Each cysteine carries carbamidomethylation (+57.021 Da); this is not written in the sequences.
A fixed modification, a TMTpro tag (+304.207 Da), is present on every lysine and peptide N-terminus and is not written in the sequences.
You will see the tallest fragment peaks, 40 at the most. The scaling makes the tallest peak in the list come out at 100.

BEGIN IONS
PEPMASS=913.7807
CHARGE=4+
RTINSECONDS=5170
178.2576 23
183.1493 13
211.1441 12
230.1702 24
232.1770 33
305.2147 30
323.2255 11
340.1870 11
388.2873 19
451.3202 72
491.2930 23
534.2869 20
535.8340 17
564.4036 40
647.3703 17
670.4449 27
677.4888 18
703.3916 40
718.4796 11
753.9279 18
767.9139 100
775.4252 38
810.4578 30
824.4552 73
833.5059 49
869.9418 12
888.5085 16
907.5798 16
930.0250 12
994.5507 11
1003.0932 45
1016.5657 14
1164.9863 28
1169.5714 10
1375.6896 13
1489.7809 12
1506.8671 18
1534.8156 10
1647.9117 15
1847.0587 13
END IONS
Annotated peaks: int(IP-28) = 183.15, int(IP) = 211.14, whole tag = 305.21, int(EIP) = 340.19, y1 = 451.32, b1 = 491.29, b3^2 = 535.83, y2 = 564.40, y6^2 = 670.44, y3 = 677.49, b6^2 = 703.39, b7^2 = 767.91, b8^2 = 824.46, y9^2 = 833.51, y5 = 907.58, y12^2 = 1003.09, b7 = 1534.82, b8 = 1647.91
Top candidate: WFKGYDEIPLEPNDKTEILK - 99%
Mods: only the fixed ones; Molecular formula: C146[13C]28H271N29[15N]8O46; Monoisotopic mass: 3651.0706 Da; Error: +6.3 ppm; Backbone bonds with an ion: 11 of 19; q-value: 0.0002; Neutral mass: 3651.094 Da

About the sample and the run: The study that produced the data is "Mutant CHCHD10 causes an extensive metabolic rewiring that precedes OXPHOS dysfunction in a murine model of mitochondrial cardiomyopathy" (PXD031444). Taxonomy: Mus musculus. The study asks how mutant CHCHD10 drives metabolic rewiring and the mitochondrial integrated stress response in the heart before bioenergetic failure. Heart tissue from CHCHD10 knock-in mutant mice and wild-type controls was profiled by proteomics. Sample conditions: material: heart. The proteins had been digested by trypsin. Spectra were recorded on Orbitrap Fusion Lumos using HCD fragmentation.